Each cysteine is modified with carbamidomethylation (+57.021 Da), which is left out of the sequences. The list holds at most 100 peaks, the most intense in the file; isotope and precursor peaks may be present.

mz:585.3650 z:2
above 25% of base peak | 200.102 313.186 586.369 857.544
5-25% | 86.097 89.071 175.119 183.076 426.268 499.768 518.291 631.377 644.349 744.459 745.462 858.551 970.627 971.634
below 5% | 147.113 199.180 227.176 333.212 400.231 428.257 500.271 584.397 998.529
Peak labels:
y1+ 147.113
y3+ 333.212
y5+ 518.291
y6+ 631.377
y7+ 744.459
y8+ 857.544
y9+ 970.627
b2+ 200.102
b3+ 313.186
b4+ 426.268
b2-NH3+ 183.076
internal-II-CO 199.180
internal-II 227.176
immonium L/I 86.097
y7+ M+1 745.462
y8+ M+1 858.551
y9+ M+1 971.634
Candidates:
  AQIILLGQSVK, probability 0.99
Mods: none
Theoretical neutral mass: 1168.7180 Da
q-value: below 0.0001
Protein match: Cell division protein (PP_5090, Q88CU0)

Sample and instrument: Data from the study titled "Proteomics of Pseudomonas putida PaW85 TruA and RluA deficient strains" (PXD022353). Species: Pseudomonas putida KT2440. The sample: strain: PaW85 (KT2440 isogenic); material: whole cells; genotype: rluA deletion; medium: M9 glucose + casamino acids; time: mid-log phase. Proteolysis: trypsin. Analysis was carried out on LTQ Orbitrap XL.